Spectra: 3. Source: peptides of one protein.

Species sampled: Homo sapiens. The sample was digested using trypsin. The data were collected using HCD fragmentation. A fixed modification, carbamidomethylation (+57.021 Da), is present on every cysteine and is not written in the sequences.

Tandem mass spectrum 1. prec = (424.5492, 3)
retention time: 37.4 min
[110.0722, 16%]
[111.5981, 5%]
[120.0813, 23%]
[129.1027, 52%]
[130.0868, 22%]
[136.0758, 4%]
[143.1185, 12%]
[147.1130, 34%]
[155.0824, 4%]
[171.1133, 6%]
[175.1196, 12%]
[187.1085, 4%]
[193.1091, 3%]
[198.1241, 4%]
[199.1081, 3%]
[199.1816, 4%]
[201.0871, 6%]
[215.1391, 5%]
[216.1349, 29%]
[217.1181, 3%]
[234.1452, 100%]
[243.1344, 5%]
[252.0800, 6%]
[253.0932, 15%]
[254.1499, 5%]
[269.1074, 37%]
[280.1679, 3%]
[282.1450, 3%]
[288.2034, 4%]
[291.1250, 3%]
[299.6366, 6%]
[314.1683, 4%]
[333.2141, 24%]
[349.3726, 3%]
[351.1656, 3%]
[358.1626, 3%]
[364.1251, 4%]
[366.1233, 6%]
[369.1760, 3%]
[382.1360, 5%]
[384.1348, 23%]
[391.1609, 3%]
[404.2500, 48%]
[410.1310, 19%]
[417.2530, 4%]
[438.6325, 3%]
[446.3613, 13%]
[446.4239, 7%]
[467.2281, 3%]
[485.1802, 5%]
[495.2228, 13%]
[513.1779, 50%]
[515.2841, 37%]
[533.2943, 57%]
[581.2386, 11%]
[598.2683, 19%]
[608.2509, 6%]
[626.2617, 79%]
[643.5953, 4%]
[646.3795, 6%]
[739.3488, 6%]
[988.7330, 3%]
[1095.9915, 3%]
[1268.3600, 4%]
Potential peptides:
1. MHDELLQ[Deamidated]AVSK (confidence 0.99)
Fragment assignments:
110.07: imm. H
129.10: y1-H2O
130.09: y1-NH3
143.12: internal AV-CO
147.11: y1
171.11: internal AV
187.11: internal VS
201.09: internal Q[Deamidated]A
215.14: internal EL-CO
216.13: y2-H2O
217.12: y2-NH3
234.15: y2
243.13: internal EL
253.09: internal HD
269.11: b2
333.21: y3
358.16: internal DEL
364.13: internal HDE-H2O
366.12: b3-H2O
382.14: internal HDE
384.13: b3
404.25: y4
485.18: a4
495.22: internal HDEL
513.18: b4
515.28: y5-H2O
533.29: y5
598.27: a5
608.25: b5-H2O
626.26: b5
646.38: y6
739.35: b6

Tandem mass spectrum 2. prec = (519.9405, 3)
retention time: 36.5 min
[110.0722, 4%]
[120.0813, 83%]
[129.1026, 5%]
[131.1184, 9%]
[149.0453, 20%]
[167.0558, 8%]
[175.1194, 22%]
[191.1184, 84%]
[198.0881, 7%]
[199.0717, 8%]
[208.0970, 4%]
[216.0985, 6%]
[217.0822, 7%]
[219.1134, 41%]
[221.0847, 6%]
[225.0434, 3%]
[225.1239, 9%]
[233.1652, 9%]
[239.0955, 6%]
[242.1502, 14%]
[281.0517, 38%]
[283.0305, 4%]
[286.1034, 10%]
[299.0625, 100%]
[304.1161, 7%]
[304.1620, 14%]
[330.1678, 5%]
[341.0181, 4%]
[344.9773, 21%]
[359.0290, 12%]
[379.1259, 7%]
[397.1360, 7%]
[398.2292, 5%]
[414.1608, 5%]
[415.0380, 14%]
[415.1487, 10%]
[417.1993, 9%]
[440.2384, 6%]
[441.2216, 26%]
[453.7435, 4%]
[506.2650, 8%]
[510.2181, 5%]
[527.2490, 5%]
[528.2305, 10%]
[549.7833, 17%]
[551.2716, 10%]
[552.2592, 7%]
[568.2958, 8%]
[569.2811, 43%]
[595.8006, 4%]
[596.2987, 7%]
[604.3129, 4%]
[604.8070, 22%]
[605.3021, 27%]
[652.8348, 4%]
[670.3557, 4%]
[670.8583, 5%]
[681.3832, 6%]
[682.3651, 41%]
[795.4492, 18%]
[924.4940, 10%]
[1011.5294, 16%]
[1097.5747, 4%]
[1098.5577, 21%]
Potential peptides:
1. AFIQSSELIQHQ[Deamidated]R (confidence 0.99)
Fragment assignments:
110.07: imm. H
120.08: imm. F
175.12: y1
191.12: a2
198.09: internal QS-H2O
199.07: internal SE-H2O
216.10: internal QS
217.08: internal SE
219.11: b2
242.15: internal IQ
286.10: internal SSE-H2O
304.12: internal SSE
304.16: y2
330.17: internal SEL
398.23: y6 2+
417.20: internal SSEL
441.22: y3
453.74: y7-H2O 2+
506.27: y8 2+
549.78: y9 2+
551.27: y4-H2O
552.26: y4-NH3
569.28: y4
604.81: y10-H2O 2+
605.30: y10-NH3 2+
670.36: y11 2+
670.86: y11 2+ isotope
682.37: y5
795.45: y6
924.49: y7
1011.53: y8
1098.56: y9

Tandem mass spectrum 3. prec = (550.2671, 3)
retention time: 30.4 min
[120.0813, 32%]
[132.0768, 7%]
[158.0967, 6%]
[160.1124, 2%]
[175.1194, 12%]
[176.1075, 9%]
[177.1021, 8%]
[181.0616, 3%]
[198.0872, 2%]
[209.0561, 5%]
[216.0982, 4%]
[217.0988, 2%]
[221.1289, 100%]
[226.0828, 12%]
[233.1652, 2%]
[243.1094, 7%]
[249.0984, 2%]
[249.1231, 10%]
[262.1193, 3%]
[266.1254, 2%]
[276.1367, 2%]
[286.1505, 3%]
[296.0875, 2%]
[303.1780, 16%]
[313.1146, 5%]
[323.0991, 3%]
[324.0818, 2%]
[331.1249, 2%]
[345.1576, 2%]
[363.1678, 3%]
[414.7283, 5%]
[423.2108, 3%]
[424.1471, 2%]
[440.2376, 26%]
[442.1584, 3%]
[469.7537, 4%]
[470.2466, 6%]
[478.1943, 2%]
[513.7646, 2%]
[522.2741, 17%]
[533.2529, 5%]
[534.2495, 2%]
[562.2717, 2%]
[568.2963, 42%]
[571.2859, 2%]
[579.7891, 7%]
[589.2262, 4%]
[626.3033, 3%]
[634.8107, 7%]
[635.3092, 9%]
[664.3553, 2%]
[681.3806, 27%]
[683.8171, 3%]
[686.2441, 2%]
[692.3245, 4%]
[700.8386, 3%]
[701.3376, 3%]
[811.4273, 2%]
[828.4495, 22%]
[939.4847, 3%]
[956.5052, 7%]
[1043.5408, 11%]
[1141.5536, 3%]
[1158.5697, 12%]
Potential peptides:
1. TFNQN[Deamidated]SQFIQHQR (confidence 0.99)
Fragment assignments:
120.08: imm. F
175.12: y1
198.09: internal SQ-H2O
216.10: internal SQ
221.13: a2
243.11: internal NQ
249.12: b2
262.12: internal FN
266.13: internal QH
276.14: y4-NH3 2+
286.15: y2-NH3
303.18: y2
313.11: internal QN[Deamidated]S-H2O
331.12: internal QN[Deamidated]S
345.16: b3-H2O
363.17: b3
414.73: y6 2+
423.21: y3-NH3
440.24: y3
470.25: y7-NH3 2+
478.19: internal N[Deamidated]SQF
513.76: y8-NH3 2+
522.27: y8 2+
568.30: y4
579.79: y9 2+
589.23: b5-NH3
634.81: y10-H2O 2+
635.31: y10-NH3 2+
664.36: y5-NH3
681.38: y5
692.32: y11-NH3 2+
700.84: y11 2+
701.34: y11 2+ isotope
811.43: y6-NH3
828.45: y6
939.48: y7-NH3
956.51: y7
1043.54: y8
1158.57: y9

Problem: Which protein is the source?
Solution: Zinc finger protein 829 (ZNF829, Q3KNS6).

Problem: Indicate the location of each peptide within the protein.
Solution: MHDELLQAVSK (22-32), TFNQNSQFIQHQR (164-176), AFIQSSELIQHQR (360-372).

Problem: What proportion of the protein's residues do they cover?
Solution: 37/432 residues (9%).